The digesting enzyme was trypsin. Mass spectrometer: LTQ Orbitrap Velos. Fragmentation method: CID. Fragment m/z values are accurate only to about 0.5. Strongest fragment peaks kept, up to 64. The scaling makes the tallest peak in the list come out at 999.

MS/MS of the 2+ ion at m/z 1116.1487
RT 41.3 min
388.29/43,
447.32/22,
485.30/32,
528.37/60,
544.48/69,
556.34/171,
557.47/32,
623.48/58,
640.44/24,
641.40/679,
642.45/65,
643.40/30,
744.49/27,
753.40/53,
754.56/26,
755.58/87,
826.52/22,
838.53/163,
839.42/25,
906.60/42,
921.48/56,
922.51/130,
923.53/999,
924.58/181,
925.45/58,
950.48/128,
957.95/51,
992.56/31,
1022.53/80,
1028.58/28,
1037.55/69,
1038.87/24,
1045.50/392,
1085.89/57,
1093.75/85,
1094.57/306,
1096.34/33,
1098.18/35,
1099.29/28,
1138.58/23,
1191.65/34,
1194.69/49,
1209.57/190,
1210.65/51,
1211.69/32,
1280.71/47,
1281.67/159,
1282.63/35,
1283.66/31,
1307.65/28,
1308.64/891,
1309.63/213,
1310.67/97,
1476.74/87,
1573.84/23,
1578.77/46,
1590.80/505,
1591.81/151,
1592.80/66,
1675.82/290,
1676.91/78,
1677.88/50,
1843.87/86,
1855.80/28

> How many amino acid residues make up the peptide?
It has 19 residues.

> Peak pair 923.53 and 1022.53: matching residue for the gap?
The separation is 99.00, consistent with valine (V) at residue mass 99.07.

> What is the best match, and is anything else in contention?
(tmt)-SAPAPPTVSTAVPANPPAK(tmt) (prob. 99%)

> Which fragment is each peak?
b2 at 388.29, y2 at 447.32, b3 at 485.30, a4 at 528.37, y3 at 544.48, b4 at 556.34, b4 M+1 at 557.47, y4 at 641.40, y4 M+1 at 642.45, y5 at 755.58, y6 at 826.52, y15++ at 838.53, a8 or y17++ at 922.51, y7 at 923.53, y7 M+1 at 924.58, b8 at 950.48, y18++ at 957.95, y8 at 1022.53, b9 at 1037.55, y9 at 1093.75, b10 at 1138.58, b11-H2O at 1191.65, y10 at 1194.69, b11 at 1209.57, b11 M+1 at 1210.65, a12 at 1280.71, y11 at 1281.67, y11 M+1 at 1282.63, b12 at 1308.64, b12 M+1 at 1309.63, b14 at 1476.74, b15-NH3 at 1573.84, y14 at 1578.77, b15 at 1590.80, b15 M+1 at 1591.81, y15 at 1675.82, y15 M+1 at 1676.91, y17 at 1843.87

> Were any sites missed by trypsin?
Missed sites: 0.

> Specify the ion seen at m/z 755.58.
m/z 755.58 is identified as y5, representing the last 5 residues (NPPAK), charge 1+.